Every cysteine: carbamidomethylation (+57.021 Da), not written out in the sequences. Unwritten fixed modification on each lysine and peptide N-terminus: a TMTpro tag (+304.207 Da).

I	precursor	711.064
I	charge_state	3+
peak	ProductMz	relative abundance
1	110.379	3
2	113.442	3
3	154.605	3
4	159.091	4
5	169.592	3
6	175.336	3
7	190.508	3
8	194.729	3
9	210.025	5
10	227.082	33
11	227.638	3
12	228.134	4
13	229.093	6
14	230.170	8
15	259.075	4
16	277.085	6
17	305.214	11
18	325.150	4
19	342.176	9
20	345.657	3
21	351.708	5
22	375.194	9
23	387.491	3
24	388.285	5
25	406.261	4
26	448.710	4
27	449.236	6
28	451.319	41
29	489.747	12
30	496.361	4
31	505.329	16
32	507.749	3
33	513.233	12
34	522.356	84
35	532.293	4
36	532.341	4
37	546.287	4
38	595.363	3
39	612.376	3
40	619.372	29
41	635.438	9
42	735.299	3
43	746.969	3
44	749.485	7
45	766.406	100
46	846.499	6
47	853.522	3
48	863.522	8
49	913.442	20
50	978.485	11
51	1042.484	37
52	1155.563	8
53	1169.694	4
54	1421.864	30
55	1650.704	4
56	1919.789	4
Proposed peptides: {"TVNM[+15.9949]M[+15.9949]ELINNIAK": "99%"}
Elemental formula: C79[13C]14H161N19[15N]4O28S2
Monoisotopic mass: 2130.1674 Da
Explained intensity: 66%
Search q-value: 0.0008
Measured neutral mass: 2130.170 Da
Residues the ladder does not order: none
Peak labels: int IN = 228.134; int NN = 229.093; int M[+15.9949]E-H2O = 259.075; int M[+15.9949]E = 277.085; intact tag = 305.214; int INN = 342.176; b1 = 406.261; y1 = 451.319; b2 = 505.329; y2 = 522.356; b3 = 619.372; y3 = 635.438; y4 = 749.485; b4 = 766.406; y5-NH3 = 846.499; y5 = 863.522; b5 = 913.442; b6-CH4SO = 978.485; b6 = 1042.484; b7 = 1155.563

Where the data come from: Enzyme: trypsin. Run on Orbitrap Exploris 480. Fragments with a clear isotope pattern were recalculated as singly charged ions.